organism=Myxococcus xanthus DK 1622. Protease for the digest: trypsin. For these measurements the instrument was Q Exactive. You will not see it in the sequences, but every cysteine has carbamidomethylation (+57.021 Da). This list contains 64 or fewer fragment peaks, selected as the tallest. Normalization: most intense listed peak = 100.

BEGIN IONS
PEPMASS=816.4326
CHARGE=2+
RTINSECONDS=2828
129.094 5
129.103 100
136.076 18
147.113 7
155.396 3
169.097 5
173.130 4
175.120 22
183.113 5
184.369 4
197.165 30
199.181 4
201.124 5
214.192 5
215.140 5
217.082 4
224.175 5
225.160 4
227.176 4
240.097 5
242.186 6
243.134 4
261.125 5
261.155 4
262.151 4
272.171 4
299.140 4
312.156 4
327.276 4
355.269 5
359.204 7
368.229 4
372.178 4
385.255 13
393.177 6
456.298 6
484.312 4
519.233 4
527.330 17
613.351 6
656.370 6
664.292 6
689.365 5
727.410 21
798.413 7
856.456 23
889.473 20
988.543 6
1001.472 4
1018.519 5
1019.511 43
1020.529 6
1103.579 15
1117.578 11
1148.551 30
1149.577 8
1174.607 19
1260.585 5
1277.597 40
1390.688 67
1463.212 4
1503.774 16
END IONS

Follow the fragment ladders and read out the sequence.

Precursor neutral mass is 1630.851 Da (m/z 816.4326, charge state 2+).

In the y series, reading runs from the C-terminus and begins at water plus a proton (19.018):
y1 175.120: +156.102 = R
y3 385.255: +210.135 = possibly L/I + P (order not shown)
y4 456.298: +71.043 = A
y5 527.330: +71.032 = A
y6 656.370: +129.040 = E
y7 727.410: +71.040 = A
y8 856.456: +129.046 = E
y9 1019.511: +163.055 = Y
y10 1148.551: +129.040 = E
y11 1277.597: +129.046 = E
y12 1390.688: +113.091 = L/I
y13 1503.774: +113.086 = L/I
Remaining mass between the last y ion and MH+: 128.08 = K

For the b series, read from the N-terminus and start from a proton (1.007):
b2 242.186: +241.179 = possibly K + L/I (order not shown)
b3 355.269: +113.083 = L/I
b4 484.312: +129.043 = E
b5 613.351: +129.039 = E

That gives KLLEEYEAEAA<210.135>R; these steps do not settle the rest. Leu and Ile weigh the same, so both are written L.

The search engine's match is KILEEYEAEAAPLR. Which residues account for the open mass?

PL weighs 210.137, for the gap of 210.135.
Calculated mass 1630.857 Da; observed 1630.851 Da.

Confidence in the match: near certain
Fragment ions:
136.076	immonium Y
169.097	int AP
175.120	y1
199.181	int IL-CO
214.192	a2
215.140	int LE-CO
224.175	b2-H2O
225.160	b2-NH3
227.176	int IL
242.186	b2
243.134	int LE
327.276	a3
355.269	b3
368.229	y3-NH3
372.178	int LEE
385.255	y3
456.298	y4
484.312	b4
527.330	y5
613.351	b5
656.370	y6
727.410	y7
856.456	y8
1019.511	y9
1148.551	y10
1260.585	y11-NH3
1277.597	y11
1390.688	y12
1503.774	y13